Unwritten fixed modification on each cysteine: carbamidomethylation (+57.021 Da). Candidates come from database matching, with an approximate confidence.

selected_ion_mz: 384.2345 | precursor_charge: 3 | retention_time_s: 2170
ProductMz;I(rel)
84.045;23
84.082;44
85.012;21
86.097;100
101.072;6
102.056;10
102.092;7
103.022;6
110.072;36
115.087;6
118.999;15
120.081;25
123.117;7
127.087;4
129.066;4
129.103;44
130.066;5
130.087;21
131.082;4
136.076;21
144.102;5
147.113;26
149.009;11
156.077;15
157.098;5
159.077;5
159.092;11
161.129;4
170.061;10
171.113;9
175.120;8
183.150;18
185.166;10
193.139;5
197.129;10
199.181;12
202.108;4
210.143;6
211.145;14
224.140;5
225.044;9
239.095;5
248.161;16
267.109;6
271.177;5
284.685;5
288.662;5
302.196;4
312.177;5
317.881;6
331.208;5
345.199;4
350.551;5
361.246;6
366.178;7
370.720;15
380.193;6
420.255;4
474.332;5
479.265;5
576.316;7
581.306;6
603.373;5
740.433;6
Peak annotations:
mz,ion
147.11,y1
248.16,y2
361.25,y3
474.33,y4
603.37,y5
740.43,y6
370.72,y6++
420.26,y7++
350.55,y9+++
129.10,y1-H2O
130.09,y1-NH3
171.11,a2
366.18,internal VHE
380.19,internal HEI
479.27,internal LVHE
576.32,internal PLVHE
84.05,imm E-H2O
84.08,imm K-NH3
86.10,imm L/I
102.06,imm E
110.07,imm H
Top hit: TPLVHEIITK
How sure: very strong
Other possibilities: none in contention
Elemental formula: C53H91N13O15
Precursor error: +5.1 ppm
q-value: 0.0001

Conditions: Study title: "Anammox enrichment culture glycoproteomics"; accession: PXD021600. Species in the dataset: Candidatus Kuenenia stuttgartensis and Candidatus Brocadia sapporoensis. Sample conditions: material: enrichment culture biomass. Protease: trypsin. For these measurements the instrument was Q Exactive and fragmentation was done by HCD.